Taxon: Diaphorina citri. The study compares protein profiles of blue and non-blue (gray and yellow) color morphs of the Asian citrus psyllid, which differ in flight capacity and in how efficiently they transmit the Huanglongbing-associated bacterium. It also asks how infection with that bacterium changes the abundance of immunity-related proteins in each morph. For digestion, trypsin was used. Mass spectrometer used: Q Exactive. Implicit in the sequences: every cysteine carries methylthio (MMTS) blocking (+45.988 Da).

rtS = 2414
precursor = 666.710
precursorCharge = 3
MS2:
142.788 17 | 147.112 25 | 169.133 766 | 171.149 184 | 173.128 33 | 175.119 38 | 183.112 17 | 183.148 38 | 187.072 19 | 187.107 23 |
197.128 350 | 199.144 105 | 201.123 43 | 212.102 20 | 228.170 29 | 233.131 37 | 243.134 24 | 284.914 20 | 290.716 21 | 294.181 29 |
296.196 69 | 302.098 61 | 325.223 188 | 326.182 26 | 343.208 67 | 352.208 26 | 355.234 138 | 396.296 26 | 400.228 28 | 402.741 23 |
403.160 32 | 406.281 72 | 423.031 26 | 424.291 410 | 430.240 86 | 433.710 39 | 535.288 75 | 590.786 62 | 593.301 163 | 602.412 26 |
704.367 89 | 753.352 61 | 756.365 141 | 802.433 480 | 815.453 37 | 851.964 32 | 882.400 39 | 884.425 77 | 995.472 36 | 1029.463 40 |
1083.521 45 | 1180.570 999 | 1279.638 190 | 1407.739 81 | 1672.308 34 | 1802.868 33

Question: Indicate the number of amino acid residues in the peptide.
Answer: Length: 18 residues.

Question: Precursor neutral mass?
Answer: Subtract 1.00728 from the m/z and multiply the result by 3: 1997.108 Da.

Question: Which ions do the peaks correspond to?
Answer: y1 at 175.119; y3 at 343.208; y4 at 430.240; y5 at 593.301; y6 at 756.365; y7 at 884.425; y9 at 1083.521; y10 at 1180.570; y10^2 at 590.786; y11 at 1279.638; y12 at 1407.739; y12^2 at 704.367; y14^2 at 802.433; y15^2 at 851.964; b2 at 199.144; b3 at 296.196; y3-NH3 at 326.182; y7-H2O^2 at 433.710; a2 at 171.149; int. VP-CO at 169.133; int. VP at 197.128; int. VK at 228.170; int. PVP at 294.181; int. PVK at 325.223; int. VPVK at 424.291

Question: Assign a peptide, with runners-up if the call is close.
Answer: VVPVPVKVPAQQYYSPAR, firm

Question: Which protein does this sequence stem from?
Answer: Cuticle protein 8-like (LOC103512186, A0A1S4EF94), residues 140 to 157.